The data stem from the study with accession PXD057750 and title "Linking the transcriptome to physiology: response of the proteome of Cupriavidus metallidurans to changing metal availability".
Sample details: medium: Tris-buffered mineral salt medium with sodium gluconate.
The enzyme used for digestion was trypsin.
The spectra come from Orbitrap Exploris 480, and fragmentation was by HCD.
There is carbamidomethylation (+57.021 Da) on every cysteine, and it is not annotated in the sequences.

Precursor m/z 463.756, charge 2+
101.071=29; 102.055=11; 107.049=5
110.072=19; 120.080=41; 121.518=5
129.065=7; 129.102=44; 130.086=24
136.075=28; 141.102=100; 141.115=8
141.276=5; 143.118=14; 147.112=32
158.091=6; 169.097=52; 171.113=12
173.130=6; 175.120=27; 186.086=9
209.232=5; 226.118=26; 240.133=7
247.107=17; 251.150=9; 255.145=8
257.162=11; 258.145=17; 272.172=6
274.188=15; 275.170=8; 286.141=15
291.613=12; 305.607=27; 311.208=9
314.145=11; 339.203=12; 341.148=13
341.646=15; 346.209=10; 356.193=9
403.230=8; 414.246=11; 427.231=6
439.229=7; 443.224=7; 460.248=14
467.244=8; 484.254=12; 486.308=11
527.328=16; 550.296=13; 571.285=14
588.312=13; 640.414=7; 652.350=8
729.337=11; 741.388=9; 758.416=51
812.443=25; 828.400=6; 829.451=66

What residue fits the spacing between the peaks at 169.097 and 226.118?
Measured gap 57.021 versus residue mass 57.021: a match to glycine (G).

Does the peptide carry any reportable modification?
No modification to report.

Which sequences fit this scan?
- PAGLQNAQK | 0.99

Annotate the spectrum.
immonium Q = 101.071, internal-AG = 129.065, y(1)-18 = 129.102, y(1)-17 = 130.086, a(2) = 141.102, internal-GL-28 = 143.118, y(1) = 147.112, internal-NA-28 = 158.091, b(2) = 169.097, internal-GL = 171.113, internal-NA = 186.086, b(3) = 226.118, y(2)-18 = 257.162, y(2)-17 = 258.145, y(2) = 275.170, y(5)-17^2+ = 286.141, a(4) = 311.208, internal-QNA = 314.145, b(4) = 339.203, y(3) = 346.209, internal-LQN = 356.193, internal-LQNA = 427.231, y(4)-17 = 443.224, y(4) = 460.248, y(5)-17 = 571.285, y(5) = 588.312, b(7) = 652.350, y(7)-17 = 741.388, y(7) = 758.416, y(8) = 829.451

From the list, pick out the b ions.
b2, b3, b4 and b7.

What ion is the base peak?
The ion observed at m/z 141.102 is a(2). It represents the first 2 residues (PA), charge 1+, minus CO.

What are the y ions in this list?
y1, y2, y3, y4, y5, y7 and y8.